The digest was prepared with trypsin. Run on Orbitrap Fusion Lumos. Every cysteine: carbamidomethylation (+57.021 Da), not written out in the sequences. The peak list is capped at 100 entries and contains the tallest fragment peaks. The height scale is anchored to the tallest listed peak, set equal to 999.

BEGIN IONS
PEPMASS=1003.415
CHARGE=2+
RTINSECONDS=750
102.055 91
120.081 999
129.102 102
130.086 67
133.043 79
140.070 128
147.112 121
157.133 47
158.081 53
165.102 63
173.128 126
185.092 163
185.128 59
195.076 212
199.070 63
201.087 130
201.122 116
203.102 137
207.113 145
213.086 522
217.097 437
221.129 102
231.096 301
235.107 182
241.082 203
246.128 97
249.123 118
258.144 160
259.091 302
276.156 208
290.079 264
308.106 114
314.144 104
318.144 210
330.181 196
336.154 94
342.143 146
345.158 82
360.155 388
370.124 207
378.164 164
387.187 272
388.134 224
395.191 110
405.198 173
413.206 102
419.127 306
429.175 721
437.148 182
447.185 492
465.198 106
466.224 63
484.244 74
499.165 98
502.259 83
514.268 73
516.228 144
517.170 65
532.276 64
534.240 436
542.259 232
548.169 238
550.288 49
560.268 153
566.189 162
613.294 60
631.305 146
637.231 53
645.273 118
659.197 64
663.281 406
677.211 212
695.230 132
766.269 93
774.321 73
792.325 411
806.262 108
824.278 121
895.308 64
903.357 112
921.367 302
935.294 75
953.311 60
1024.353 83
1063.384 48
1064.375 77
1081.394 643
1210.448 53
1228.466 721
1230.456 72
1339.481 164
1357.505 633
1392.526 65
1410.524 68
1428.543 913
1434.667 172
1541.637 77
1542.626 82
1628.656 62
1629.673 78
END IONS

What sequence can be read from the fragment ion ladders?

The precursor is at m/z 1003.415, its charge is 2+, and its neutral mass is 2004.815 Da.

Beginning at water plus a proton (19.018), read the y ions from the C-terminus:
y1 147.112: +128.094 = K
y2 276.156: +129.044 = E
y3 405.198: +129.042 = E
y4 534.240: +129.042 = E
y5 663.281: +129.041 = E
y6 792.325: +129.044 = E
y7 921.367: +129.042 = E
y8 1081.394: +160.027 = C(+57.02)
y9 1228.466: +147.072 = F
y10 1357.505: +129.039 = E
y11 1428.543: +71.038 = A
y12 1541.637: +113.094 = L/I
y13 1628.656: +87.019 = S
Step from the last y ion to MH+: 377.17 = a gap (residues unknown)

b ladder, starting at 1.007 for a proton, read from the N-terminus:
b2 231.096: +230.089 = a gap (could be E + T, in either order)
b3 378.164: +147.068 = F
b4 465.198: +87.034 = S

Result: <gap 230.089>FSLAEFCEEEEEEK, incomplete where a mass is shown. Any L could be I.

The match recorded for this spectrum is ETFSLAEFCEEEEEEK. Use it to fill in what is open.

ET weighs 230.090, for the gap of 230.089.
The peptide's calculated mass is 2004.815 Da.

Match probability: 0.99
Matched peaks: 102.06 a1; 120.08 immonium F; 129.10 y1-H2O; 130.09 y1-NH3; 133.04 immonium C(cam); 147.11 y1; 157.13 LA-CO internal; 173.13 SL-CO internal; 185.13 LA internal; 201.09 AE internal; 201.12 SL internal; 203.10 a2; 207.11 FS-CO internal; 213.09 b2-H2O; 217.10 FS-H2O internal; 221.13 TF-CO internal; 231.10 b2; 235.11 FS internal; 241.08 EE-H2O internal; 249.12 TF internal; 258.14 y2-H2O; 259.09 EE internal; 276.16 y2; 290.08 CE internal; 308.11 FC internal; 318.14 TFS-H2O internal; 336.15 TFS internal; 360.16 b3-H2O; 370.12 EEE-H2O internal; 378.16 b3; 387.19 y3-H2O; 388.13 EEE internal; 405.20 y3; 437.15 EFC internal; 447.19 b4-H2O; 465.20 b4; 516.23 y4-H2O; 534.24 y4; 560.27 b5-H2O; 566.19 EFCE internal; 631.31 b6-H2O; 645.27 y5-H2O; 663.28 y5; 774.32 y6-H2O; 792.33 y6; 903.36 y7-H2O; 921.37 y7; 1063.38 y8-H2O; 1064.38 y8-NH3; 1081.39 y8; 1210.45 y9-H2O; 1228.47 y9; 1357.51 y10; 1410.52 y11-H2O; 1428.54 y11; 1541.64 y12; 1628.66 y13; 1629.67 y13 isotope